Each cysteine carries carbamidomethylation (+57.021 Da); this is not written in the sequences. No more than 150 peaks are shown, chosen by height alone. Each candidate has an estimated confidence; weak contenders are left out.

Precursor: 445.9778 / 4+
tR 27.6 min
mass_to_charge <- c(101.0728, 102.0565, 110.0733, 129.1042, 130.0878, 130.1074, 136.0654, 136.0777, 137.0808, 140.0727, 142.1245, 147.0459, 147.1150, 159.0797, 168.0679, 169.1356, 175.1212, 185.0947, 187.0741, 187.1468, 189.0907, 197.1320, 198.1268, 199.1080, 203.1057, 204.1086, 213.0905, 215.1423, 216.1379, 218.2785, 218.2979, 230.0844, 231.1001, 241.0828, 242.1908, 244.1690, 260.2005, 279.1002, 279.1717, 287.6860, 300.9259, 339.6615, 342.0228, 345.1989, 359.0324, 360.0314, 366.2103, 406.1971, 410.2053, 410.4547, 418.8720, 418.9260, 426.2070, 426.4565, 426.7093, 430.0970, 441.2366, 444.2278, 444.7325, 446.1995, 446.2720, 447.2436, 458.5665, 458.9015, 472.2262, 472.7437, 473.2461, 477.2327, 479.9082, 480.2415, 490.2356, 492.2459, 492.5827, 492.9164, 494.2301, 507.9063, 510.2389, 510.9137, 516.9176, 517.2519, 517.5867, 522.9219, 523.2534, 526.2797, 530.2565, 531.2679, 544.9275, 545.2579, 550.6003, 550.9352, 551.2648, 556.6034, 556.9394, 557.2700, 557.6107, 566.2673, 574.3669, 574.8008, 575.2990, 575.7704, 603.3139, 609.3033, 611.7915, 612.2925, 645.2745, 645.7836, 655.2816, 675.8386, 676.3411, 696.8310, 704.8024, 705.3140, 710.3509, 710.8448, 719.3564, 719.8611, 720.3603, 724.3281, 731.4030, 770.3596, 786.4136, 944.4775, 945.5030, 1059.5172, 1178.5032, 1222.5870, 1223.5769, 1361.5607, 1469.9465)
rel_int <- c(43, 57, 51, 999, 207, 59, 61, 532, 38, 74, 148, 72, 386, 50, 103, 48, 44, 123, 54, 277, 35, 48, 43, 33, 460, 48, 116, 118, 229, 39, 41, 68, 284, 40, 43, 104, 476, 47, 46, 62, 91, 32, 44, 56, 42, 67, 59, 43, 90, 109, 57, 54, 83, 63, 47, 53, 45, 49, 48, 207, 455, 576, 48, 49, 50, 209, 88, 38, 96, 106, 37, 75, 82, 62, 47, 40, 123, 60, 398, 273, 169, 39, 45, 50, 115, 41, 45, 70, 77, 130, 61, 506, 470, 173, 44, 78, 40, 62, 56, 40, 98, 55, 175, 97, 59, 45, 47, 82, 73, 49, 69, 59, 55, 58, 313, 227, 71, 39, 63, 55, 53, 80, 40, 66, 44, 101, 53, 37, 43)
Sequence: ITESKYDGTN[Ammonia-loss]DKGELK, probability 0.75
Neutral mass: 1779.882 Da
What each peak is:
* 129.1042 = y1-H2O
* 136.0777 = Y immonium
* 556.6034 = y15^3
* 260.2005 = y2
* 556.9394 = y15^3 M+1
* 147.1150 = y1
* 719.3564 = y13^2
* 187.1468 = a2
* 719.8611 = y13^2 M+1
* 472.7437 = y9^2
* 130.0878 = y1-NH3
* 611.7915 = y11^2
* 557.2700 = y15^3 M+2
* 215.1423 = b2
* 530.2565 = y10^2
* 480.2415 = y13^3 M+1
* 1222.5870 = y11
* 612.2925 = y11^2 M+1
* 479.9082 = y13^3
* 410.2053 = b7-H2O^2
* 473.2461 = y9^2 M+1
* 675.8386 = y12^2
* 944.4775 = y9
* 676.3411 = y12^2 M+1
* 720.3603 = y13^2 M+2
* 1059.5172 = y10
* 287.6860 = y5^2
* 130.1074 = y1-H2O M+1
* 710.8448 = y13-NH3^2
* 102.0565 = E immonium
* 345.1989 = y6^2
* 710.3509 = y13-H2O^2
* 786.4136 = y7
* 444.2278 = y8^2
* 696.8310 = b13^2
* 197.1320 = b2-H2O
* 444.7325 = y8^2 M+1
* 494.2301 = internal-SKYD
* 279.1717 = y5-NH3^2
* 523.2534 = y14^3 M+1
* 242.1908 = y2-H2O
* 574.3669 = y5
* 507.9063 = b14^3
* 522.9219 = y14^3
* 137.0808 = Y immonium M+1

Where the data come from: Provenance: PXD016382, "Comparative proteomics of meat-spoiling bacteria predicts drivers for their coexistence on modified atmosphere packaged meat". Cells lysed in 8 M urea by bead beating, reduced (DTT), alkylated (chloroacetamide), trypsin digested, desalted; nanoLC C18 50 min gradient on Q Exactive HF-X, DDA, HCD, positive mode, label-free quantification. Enzyme used for proteolysis: trypsin. MS/MS on Q Exactive HF-X, fragmentation by HCD.